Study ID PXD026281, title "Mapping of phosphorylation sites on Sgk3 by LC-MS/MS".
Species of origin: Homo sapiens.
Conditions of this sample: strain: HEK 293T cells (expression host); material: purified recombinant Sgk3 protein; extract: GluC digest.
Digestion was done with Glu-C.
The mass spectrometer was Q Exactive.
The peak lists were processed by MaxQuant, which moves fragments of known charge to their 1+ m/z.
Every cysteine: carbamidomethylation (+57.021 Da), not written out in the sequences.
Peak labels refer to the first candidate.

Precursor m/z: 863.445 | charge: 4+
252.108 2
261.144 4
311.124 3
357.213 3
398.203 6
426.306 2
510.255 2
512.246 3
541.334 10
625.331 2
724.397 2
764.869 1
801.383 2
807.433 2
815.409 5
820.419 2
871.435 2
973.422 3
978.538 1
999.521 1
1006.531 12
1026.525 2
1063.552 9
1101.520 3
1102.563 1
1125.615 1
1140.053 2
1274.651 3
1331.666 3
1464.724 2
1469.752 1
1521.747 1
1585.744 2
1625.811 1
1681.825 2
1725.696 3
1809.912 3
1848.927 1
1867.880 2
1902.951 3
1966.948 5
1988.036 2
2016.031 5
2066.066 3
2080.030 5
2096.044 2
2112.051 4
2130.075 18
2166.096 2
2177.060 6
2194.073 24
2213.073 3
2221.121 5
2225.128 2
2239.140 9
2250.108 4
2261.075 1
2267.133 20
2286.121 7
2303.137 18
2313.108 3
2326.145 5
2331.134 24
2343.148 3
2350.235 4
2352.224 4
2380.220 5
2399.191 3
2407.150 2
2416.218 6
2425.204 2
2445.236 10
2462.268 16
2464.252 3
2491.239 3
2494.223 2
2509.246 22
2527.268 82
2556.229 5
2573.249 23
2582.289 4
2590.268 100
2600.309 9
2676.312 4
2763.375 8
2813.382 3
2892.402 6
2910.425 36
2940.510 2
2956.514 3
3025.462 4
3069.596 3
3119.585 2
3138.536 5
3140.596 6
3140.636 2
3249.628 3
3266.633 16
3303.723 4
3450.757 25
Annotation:
311.124 y2 +YE
510.255 y4 +KA
801.383 y6 +YQ
973.422 y8 +GD
1101.520 y9 +K
1848.927 y16
2213.073 y19 +YSN
2326.145 y20 +L
2425.204 y21 +V
2676.312 y23 +NH
2813.382 y24 +H
2910.425 y25 +P
3025.462 y26 +D
3138.536 y27 +L
3266.633 y28 +K
426.306 b4
541.334 b5 +D
1125.615 b10
1988.036 b18
2350.235 b21 +YAK
3069.596 b27
3140.636 b28 +A
3303.723 b29 +Y
2892.402 y25-H2O
3249.628 y28-NH3
1102.563 b20-H2O++
3450.757 precursor
Rank 1: AIKLDPHNHVLYSNRSAAYAKKGDYQKAYE
ID confidence: 99%
Calculated monoisotopic mass: 3449.7480 Da | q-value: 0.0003 | Source protein: Stress-induced-phosphoprotein 1 (STIP1, P31948) | Taxon: Homo sapiens